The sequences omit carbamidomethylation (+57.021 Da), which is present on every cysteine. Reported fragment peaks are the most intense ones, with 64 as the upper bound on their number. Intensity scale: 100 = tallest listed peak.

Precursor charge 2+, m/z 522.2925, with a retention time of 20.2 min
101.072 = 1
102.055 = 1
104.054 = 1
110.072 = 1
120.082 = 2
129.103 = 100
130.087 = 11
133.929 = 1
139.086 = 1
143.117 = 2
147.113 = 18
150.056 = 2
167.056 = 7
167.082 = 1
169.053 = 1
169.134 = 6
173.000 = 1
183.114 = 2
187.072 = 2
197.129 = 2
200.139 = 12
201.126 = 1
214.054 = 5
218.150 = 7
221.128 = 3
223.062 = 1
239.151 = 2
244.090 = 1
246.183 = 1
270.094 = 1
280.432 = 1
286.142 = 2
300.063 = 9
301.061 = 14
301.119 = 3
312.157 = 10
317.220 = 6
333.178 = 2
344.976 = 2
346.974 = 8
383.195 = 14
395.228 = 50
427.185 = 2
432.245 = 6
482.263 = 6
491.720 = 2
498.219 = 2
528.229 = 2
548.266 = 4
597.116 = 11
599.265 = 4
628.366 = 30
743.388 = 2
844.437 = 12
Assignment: AKTDPVDAVK
Conf.: confident, 99%
PTMs: none; Calculated mass: 1042.5659 Da; Matched intensity: 58%; Backbone bonds with an ion: 7 of 9; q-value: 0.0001
Interpreted peaks: y1 147.113 | y2 246.183 | y3 317.220 | y4 432.245 | y6 628.366 | y7 743.388 | y8 844.437 | b2 200.139 | y1-H2O 129.103 | y1-NH3 130.087 | b2-NH3 183.114 | int(VDA) 286.142 | int(DPV) 312.157 | int(PVDA) 383.195 | int(DPVD) 427.185 | int(PVDAV) 482.263

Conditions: Digestion of the proteins employed trypsin. Acquisition instrument: Q Exactive.